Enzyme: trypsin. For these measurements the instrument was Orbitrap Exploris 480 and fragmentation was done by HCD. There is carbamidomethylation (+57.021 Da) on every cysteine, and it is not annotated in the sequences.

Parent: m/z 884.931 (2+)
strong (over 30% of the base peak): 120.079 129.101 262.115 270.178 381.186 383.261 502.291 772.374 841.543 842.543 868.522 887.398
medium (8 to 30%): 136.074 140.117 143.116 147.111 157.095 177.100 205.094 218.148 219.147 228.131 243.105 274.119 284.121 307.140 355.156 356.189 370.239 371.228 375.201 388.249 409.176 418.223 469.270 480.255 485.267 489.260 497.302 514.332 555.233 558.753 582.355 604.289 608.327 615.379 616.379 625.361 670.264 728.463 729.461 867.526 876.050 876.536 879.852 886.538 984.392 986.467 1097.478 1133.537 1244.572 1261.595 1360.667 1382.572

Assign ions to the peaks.
imm F = 120.079, y1-H2O+ = 129.101, y1+ = 147.111, a2+ = 177.100, b2+ = 205.094, y2+ = 218.148, b3+ = 262.115, internal DPA = 284.121, internal PADA = 355.156, internal FVQ = 375.201, y4+ = 418.223, y5+ = 489.260, internal PADAAE = 555.233, y11-NH3++ = 558.753, y6+ = 604.289, y8+ = 772.374, y9+ = 887.398, y10+ = 986.467, y11+ = 1133.537, y12-NH3+ = 1244.572, y12+ = 1261.595, y13+ = 1360.667

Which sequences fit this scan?
GFGFVQFVDPADAAEAK
Estimated probability: 0.99

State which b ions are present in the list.
b2 and b3.

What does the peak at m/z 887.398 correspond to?
The ion y9+ gives the peak at m/z 887.398; it corresponds to the last 9 residues (DPADAAEAK), charge 1+.

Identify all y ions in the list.
y1, y2, y4, y5, y6, y8, y9, y10, y11, y12 and y13.